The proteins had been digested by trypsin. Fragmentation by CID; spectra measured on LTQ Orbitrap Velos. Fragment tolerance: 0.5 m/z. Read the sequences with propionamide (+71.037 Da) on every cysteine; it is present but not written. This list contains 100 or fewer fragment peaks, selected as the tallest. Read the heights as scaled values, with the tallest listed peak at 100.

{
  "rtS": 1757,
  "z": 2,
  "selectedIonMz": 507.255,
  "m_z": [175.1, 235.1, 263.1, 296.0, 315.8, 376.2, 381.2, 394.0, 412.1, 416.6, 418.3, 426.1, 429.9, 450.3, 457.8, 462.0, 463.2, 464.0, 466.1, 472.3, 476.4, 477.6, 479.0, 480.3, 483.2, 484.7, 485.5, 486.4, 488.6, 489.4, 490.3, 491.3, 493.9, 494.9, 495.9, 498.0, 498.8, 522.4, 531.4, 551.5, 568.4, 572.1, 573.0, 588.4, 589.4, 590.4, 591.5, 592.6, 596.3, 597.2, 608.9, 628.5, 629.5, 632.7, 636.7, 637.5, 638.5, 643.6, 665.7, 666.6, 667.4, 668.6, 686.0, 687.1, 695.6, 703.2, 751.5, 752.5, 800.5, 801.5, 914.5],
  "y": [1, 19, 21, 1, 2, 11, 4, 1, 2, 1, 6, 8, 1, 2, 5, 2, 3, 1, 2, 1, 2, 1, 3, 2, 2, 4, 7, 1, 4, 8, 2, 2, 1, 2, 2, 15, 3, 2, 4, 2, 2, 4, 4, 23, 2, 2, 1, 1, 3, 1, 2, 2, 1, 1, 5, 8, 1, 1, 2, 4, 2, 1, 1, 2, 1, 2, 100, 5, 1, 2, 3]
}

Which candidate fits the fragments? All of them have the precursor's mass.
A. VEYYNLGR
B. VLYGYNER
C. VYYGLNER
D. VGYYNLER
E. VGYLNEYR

C, sequence VYYGLNER. Matched b and y ions: 3 for A, 8 for B, 12 for C, 6 for D and 3 for E.

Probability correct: 99%
Explained peaks: y3 = 418.3; y4 = 531.4; y5 = 588.4; y6 = 751.5; y6²⁺ = 376.2; y7 = 914.5; y7²⁺ = 457.8; b2 = 263.1; b3 = 426.1; b4 = 483.2; b5 = 596.3; a2 = 235.1; y5 M+1 = 589.4; b5 M+1 = 597.2; y6 M+1 = 752.5